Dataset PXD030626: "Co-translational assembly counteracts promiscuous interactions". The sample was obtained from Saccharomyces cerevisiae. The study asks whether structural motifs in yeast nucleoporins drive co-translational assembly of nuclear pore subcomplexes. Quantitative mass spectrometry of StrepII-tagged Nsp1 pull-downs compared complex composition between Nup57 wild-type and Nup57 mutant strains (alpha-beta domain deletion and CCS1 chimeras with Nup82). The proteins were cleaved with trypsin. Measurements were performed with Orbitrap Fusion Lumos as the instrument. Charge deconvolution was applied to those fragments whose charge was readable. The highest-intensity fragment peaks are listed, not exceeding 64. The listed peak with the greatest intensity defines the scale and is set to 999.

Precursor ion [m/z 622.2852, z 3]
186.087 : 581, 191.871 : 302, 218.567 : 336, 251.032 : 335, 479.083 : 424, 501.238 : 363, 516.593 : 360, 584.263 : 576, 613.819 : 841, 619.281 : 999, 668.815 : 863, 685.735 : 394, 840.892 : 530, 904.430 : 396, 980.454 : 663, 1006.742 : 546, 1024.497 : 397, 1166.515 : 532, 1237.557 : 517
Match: NAEDVVAGEAASSDHHQK
Conf.: fairly confident
Modifications: none | Chemical formula: C75H117N25O31 | Calculated monoisotopic mass: 1863.8347 Da | Matched intensity: 42% | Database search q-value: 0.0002
Fragment ions:
- y12(2+), 619.281
- y13(2+), 668.815
- y9, 980.454
- b2, 186.087
- y11, 1166.515
- y12, 1237.557